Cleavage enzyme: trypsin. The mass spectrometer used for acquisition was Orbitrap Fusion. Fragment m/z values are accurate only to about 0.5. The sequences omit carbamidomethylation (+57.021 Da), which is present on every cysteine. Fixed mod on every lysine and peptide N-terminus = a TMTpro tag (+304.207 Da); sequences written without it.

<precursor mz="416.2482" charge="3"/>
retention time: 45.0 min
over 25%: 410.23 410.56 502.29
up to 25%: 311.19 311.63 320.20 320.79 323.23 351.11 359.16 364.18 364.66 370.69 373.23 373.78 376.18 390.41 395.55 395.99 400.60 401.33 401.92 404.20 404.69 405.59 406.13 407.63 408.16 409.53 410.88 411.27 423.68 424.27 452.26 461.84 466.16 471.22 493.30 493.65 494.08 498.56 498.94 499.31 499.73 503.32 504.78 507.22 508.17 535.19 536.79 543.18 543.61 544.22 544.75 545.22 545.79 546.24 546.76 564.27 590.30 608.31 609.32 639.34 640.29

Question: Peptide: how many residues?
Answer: 8 residues.

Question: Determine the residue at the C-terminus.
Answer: The residue is arginine (R).

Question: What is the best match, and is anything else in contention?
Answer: AMTHTILR
ID confidence: high

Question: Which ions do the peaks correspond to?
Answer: y3 at 401.33 | y4 at 502.29 | y5 at 639.34 | b1 at 376.18 | b2 at 507.22 | b3 at 608.31 | b3-H2O at 590.30 | precursor-H2O^3 at 410.23 | y4 iso1 at 503.32 | b3 iso1 at 609.32 | y5 iso1 at 640.29

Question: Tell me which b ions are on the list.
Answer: b1, b2 and b3.